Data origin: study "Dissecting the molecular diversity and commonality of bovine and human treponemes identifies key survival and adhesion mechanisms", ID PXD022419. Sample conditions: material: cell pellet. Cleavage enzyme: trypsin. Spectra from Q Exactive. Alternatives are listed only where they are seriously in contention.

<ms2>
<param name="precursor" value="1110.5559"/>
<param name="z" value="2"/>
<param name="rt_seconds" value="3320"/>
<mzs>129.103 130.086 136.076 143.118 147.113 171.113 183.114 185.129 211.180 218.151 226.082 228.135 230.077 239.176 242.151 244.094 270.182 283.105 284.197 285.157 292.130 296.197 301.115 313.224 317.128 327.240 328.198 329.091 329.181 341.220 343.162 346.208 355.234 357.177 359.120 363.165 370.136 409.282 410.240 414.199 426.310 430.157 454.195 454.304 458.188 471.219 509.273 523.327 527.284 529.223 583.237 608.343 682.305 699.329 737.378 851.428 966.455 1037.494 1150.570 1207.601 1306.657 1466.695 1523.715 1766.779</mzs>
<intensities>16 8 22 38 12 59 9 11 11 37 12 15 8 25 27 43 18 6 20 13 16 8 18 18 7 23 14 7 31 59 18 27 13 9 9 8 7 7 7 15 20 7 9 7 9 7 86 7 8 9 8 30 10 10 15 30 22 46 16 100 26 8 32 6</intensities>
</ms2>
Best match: VALGINEGC(+57.02)VGLADNEVYQAK [99%]
Molecular formula: C95H154N26O33S; Theoretical neutral mass: 2219.0892 Da; Bonds covered: 18 of 20; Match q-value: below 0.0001; Protein match: ABC transporter substrate-binding protein PnrA-like domain-containing protein (HMPREF9195_01189, A0AA87NRV4); Protein positions: 296-316; Precursor neutral mass: 2219.097 Da; Residues whose order the peaks leave open: V1-A2, N6-E7
Peak annotations:
1207.601 y11
509.273 y4
341.220 b4
171.113 b2
1037.494 y9
244.094 internal NE
143.118 a2
218.151 y2
1523.715 y14
329.181 y3-NH3
608.343 y5
851.428 y7
242.151 internal ALG
346.208 y3
1306.657 y12
966.455 y8
136.076 imm. Y
284.197 b3
426.310 a5
270.182 internal VGL
313.224 a4
301.115 internal NEG
343.162 internal NEV
1150.570 y10
292.130 internal YQ
129.103 y1-H2O
228.135 internal IN
737.378 y6
414.199 internal GINE
328.198 y3-H2O
285.157 internal GIN
355.234 internal ALGI
147.113 y1
226.082 internal NE-H2O
185.129 internal AL
458.188 internal DNEV
359.120 internal DNE
357.177 internal INE
130.086 y1-NH3
363.165 internal YQA
1466.695 y13
230.077 internal DN
430.157 internal ADNE
317.128 internal GC(+57.02)V
454.304 b5
283.105 internal NEG-H2O